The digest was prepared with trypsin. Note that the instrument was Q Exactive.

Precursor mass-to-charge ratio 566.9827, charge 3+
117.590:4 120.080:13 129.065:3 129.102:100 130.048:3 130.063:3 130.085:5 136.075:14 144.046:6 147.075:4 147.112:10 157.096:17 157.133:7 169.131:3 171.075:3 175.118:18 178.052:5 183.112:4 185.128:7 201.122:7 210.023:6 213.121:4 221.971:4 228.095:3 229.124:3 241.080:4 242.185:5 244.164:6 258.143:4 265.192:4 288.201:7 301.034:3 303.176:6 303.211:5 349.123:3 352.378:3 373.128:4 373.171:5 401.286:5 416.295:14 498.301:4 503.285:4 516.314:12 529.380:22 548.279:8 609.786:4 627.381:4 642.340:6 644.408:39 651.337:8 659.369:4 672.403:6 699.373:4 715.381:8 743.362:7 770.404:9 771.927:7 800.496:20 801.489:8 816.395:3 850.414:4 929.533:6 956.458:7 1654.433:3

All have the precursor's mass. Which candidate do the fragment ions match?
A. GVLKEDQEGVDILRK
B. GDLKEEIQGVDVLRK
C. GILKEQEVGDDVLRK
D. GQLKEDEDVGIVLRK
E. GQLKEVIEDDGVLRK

GVLKEDQEGVDILRK, option A. How many b and y ions does each candidate match? 15 for A, 4 for B, 4 for C, 4 for D and 4 for E.

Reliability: 0.99
What each peak is: 129.102 = a2, 130.085 = y1-NH3, 147.112 = y1, 157.096 = b2, 242.185 = a3, 258.143 = int(KE), 265.192 = y4++, 303.211 = y2, 373.171 = int(KED), 416.295 = y3, 498.301 = int(DILR), 529.380 = y4, 627.381 = y5-NH3, 642.340 = b6, 644.408 = y5, 651.337 = y11++, 715.381 = y12++, 770.404 = b7, 771.927 = y13++, 800.496 = y7, 929.533 = y8, 956.458 = b9